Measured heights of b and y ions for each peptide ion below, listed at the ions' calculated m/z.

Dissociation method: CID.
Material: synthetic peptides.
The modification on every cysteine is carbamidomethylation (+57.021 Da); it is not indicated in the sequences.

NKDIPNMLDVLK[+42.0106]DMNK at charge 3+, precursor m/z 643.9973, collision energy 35
243.145,5% b2
261.156,11% y2
339.168,6% y5^2
341.680,4% b6^2
358.172,1% b3
392.196,7% y3
395.710,10% y6^2
407.200,12% b7^2
445.244,11% y7^2
463.742,26% b8^2
471.256,45% b4
502.758,6% y8^2
507.223,41% y4
521.255,20% b9^2
559.300,7% y9^2
568.309,10% b5
570.790,61% b10^2
624.820,37% y10^2
627.332,88% b11^2
677.329,71% y5
681.841,3% y11^2
682.352,9% b6
712.384,74% b12^2
730.368,34% y12^2
769.898,23% b13^2
786.910,3% y13^2
790.413,64% y6
813.392,16% b7
835.418,54% b14^2
844.423,15% y14^2
889.481,13% y7
892.440,100% b15^2
926.476,7% b8
1004.508,29% y8
1041.503,16% b9
1117.592,3% y9
1140.572,10% b10
1253.656,1% b11

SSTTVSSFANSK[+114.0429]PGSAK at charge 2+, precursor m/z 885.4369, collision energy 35
305.182,2% y3
362.203,3% y4
377.167,2% b4
459.256,100% y5
476.235,4% b5
563.267,2% b6
647.823,5% y12^2
650.299,21% b7
656.312,1% b12^2
697.357,6% y13^2
701.394,17% y6
704.839,1% b13^2
733.350,2% b14^2
747.881,9% y14^2
788.426,19% y7
797.368,5% b8
798.405,12% y15^2
812.384,11% b16^2
841.921,2% y16^2
868.405,30% b9
902.469,23% y8
973.506,35% y9
982.448,5% b10
1069.480,7% b11
1120.575,29% y10
1207.607,22% y11
1294.639,62% y12
1311.618,51% b12
1393.707,3% y13
1552.724,3% b15
1623.761,2% b16

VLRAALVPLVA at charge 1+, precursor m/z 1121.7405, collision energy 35
369.261,6% b3
399.260,6% y4
440.298,5% b4
498.329,1% y5
511.335,9% b5
624.419,31% b6
723.488,54% b7
820.540,5% b8
909.588,11% y9
933.624,32% b9
1022.672,3% y10
1032.693,100% b10

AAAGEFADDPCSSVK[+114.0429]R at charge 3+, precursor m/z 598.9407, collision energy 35
214.119,3% b3
258.666,1% y3^2
271.140,2% b4
302.182,1% y4^2
345.698,2% y5^2
400.183,10% b5
417.257,7% y2
425.714,1% y6^2
474.240,69% y7^2
516.325,4% y3
531.753,10% y8^2
547.251,11% b6
589.267,24% y9^2
603.357,1% y4
618.288,4% b7
624.786,43% y10^2
690.389,8% y5
698.320,63% y11^2
733.315,4% b8
762.841,14% y12^2
791.352,51% y13^2
826.870,100% y14^2
848.342,13% b9
850.420,2% y6
862.389,4% y15^2
947.473,6% y7
1062.500,1% y8

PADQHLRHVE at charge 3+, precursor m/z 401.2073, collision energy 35
148.060,12% y1
169.097,5% b2
247.129,13% y2
275.124,7% b5^2
284.124,35% b3
327.190,4% y5^2
331.666,4% b6^2
384.188,24% y3
395.720,47% y6^2
409.717,4% b7^2
412.183,2% b4
459.749,46% y7^2
478.246,100% b8^2
517.262,64% y8^2
527.781,17% b9^2
540.289,9% y4
549.242,6% b5
552.781,61% y9^2
653.373,8% y5
662.326,1% b6
818.427,3% b7

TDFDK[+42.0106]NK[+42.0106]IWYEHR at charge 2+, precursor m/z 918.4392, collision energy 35
312.178,13% y2
441.220,14% y3
479.177,2% b4
604.284,36% y4
616.801,4% b9^2
649.283,5% b5
679.354,23% y9^2
736.868,11% y10^2
762.854,1% b11^2
763.326,5% b6
790.363,100% y5
810.402,61% y11^2
867.915,4% y12^2
903.447,39% y6
933.431,9% b7
1046.515,17% b8
1073.553,17% y7
1187.596,22% y8
1232.595,9% b9
1357.701,6% y9
1395.658,6% b10
1472.728,3% y10
1524.701,5% b11
1661.759,8% b12

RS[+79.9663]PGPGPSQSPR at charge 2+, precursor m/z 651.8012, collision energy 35
272.172,8% y2
324.107,56% b2
359.204,5% y3
478.181,16% b4
487.262,3% y4
490.251,2% y10^2
516.219,2% b10^2
564.745,1% b11^2
573.751,3% y11^2
632.255,7% b6
671.347,10% y6
728.369,2% y7
825.421,21% y8
882.443,2% y9
944.399,4% b9
979.496,100% y10
1031.431,3% b10
1128.483,3% b11
1146.494,1% y11

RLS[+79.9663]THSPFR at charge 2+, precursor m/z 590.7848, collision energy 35
175.119,15% y1
253.640,2% y4^2
270.192,27% b2
322.187,9% y2
338.152,8% b5^2
372.693,1% y6^2
419.240,87% y3
430.195,2% b7^2
437.191,5% b3
456.192,6% y7^2
503.729,11% b8^2
506.272,55% y4
512.734,12% y8^2
538.238,8% b4
643.331,38% y5
675.297,25% b5
744.379,100% y6
762.329,21% b6
911.377,34% y7
1006.451,21% b8
1024.461,9% y8

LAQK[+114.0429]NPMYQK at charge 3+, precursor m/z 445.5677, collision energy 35
147.113,4% y1
185.128,10% b2
275.171,2% y2
278.166,3% b4^2
285.141,1% y4^2
313.187,19% b3
333.668,100% y5^2
335.188,18% b5^2
383.714,6% b6^2
390.689,5% y6^2
438.235,33% y3
511.758,8% y7^2
530.766,3% b8^2
555.325,6% b4
569.275,8% y4
575.787,25% y8^2
594.795,6% b9^2
611.306,18% y9^2
666.328,46% y5
669.368,22% b5
780.371,2% y6

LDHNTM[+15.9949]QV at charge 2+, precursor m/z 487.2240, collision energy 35
229.118,11% b2
246.145,16% y2
364.655,5% b6^2
366.177,5% b3
373.169,19% y6^2
393.180,6% y3
428.685,100% b7^2
480.220,6% b4
581.268,9% b5
608.271,5% y5
728.303,43% b6
745.330,2% y6
856.362,12% b7
860.357,1% y7

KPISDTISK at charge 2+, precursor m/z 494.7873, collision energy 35
147.113,2% y1
226.155,5% b2
234.145,9% y2
321.676,5% b6^2
339.239,2% b3
421.735,4% b8^2
430.740,58% y8^2
448.277,21% y4
541.298,16% b5
650.336,19% y6
755.430,16% b7
763.420,21% y7
842.462,12% b8
860.472,100% y8

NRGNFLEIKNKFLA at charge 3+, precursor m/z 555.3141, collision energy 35
203.139,10% y2
295.146,7% b5^2
296.676,2% y5^2
328.173,2% b3
350.207,5% y3
351.688,7% b6^2
360.724,12% y6^2
416.209,12% b7^2
417.266,68% y7^2
442.216,29% b4
472.751,29% b8^2
478.302,27% y4
536.799,49% b9^2
538.329,34% y9^2
589.284,100% b5
592.345,32% y5
593.820,27% b10^2
611.863,10% y10^2
657.867,66% b11^2
668.885,7% y11^2
697.396,20% y12^2
702.368,51% b6
720.440,41% y6
731.402,76% b12^2
775.446,20% y13^2
787.944,7% b13^2
831.411,93% b7
833.524,27% y7
944.495,34% b8
962.567,15% y8
1072.590,2% b9

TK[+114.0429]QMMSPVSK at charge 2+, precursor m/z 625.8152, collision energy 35
234.145,11% y2
333.213,2% y3
344.193,34% b2
430.266,37% y4
454.222,4% y8^2
472.251,24% b3
509.246,1% b8^2
517.298,49% y5
552.762,2% b9^2
575.291,16% y9^2
603.292,14% b4
648.339,27% y6
734.332,26% b5
779.379,48% y7
821.364,22% b6
907.438,100% y8
918.417,1% b7
1017.486,15% b8
1104.518,9% b9